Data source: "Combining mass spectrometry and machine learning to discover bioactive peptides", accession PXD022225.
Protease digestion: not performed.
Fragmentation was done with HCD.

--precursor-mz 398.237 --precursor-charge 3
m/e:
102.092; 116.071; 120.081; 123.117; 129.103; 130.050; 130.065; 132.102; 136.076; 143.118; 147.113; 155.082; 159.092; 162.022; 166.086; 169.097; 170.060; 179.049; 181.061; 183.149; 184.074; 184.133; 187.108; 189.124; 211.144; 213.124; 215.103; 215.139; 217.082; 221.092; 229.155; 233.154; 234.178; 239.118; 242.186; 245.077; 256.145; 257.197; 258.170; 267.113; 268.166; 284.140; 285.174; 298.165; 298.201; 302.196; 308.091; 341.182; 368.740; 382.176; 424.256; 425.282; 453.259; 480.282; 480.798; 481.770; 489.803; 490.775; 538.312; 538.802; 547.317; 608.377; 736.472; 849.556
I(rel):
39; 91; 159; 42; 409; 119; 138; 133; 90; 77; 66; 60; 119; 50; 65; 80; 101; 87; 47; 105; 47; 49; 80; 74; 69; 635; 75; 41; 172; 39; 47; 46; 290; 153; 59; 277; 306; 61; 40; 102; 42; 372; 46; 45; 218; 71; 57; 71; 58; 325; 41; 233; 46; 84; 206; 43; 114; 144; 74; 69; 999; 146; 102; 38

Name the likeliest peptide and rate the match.
VDELKKKYGI
Probability correct: 0.99
Lower-ranked matches: none

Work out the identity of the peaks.
132.10 y1, 136.08 imm(Y), 187.11 a2, 189.12 y2, 215.10 b2, 368.74 y6 2+, 425.28 y7 2+, 480.28 y4, 480.80 y8-H2O 2+, 489.80 y8 2+, 538.31 y9-H2O 2+, 538.80 y9-NH3 2+, 547.32 y9 2+, 608.38 y5, 736.47 y6, 849.56 y7

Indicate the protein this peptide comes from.
Acyl-CoA-binding protein (Dbi, P31786), residues 78 to 87.

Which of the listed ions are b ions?
b2.

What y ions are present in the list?
y1, y2, y4, y5, y6, y7, y8 and y9.